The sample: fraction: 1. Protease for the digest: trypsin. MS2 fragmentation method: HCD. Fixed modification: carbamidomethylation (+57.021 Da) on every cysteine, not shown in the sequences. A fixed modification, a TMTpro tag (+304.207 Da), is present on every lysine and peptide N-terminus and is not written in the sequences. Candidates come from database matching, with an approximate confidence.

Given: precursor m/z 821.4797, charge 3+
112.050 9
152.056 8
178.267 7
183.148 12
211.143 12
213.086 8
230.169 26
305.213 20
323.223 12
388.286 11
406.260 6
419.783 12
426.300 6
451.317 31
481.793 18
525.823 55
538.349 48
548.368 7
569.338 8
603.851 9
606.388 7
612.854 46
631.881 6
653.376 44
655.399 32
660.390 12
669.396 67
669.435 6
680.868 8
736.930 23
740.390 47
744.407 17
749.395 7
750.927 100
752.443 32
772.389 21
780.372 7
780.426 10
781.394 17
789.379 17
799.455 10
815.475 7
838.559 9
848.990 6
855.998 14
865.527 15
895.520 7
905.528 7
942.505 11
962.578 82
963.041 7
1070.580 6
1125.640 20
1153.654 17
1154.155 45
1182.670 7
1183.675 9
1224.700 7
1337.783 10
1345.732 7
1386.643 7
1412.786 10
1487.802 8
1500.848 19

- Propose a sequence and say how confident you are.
  TKPDSSIYPLVDSK (secure, 99%)

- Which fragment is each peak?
    451.317 y1+
  538.349 y2+
  653.376 y3+
  752.443 y4+
  865.527 y5+
  962.578 y6+
  481.793 y6++
  1125.640 y7+
  1412.786 y10+
  406.260 b1+
  838.559 b2+
  419.783 b2++
  525.823 b4++
  569.338 b5++
  1224.700 b6+
  612.854 b6++
  1337.783 b7+
  669.396 b7++
  1500.848 b8+
  750.927 b8++
  799.455 b9++
  855.998 b10++
  905.528 b11++
  963.041 b12++
  603.851 b6-H2O++
  660.390 b7-H2O++
  815.475 precursor-H2O+++
  183.148 int. PL-CO
  211.143 int. PL
  213.086 int. PD
  305.213 intact tag

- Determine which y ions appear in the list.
  y1, y2, y3, y4, y5, y6, y7 and y10.

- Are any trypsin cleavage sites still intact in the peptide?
  Zero.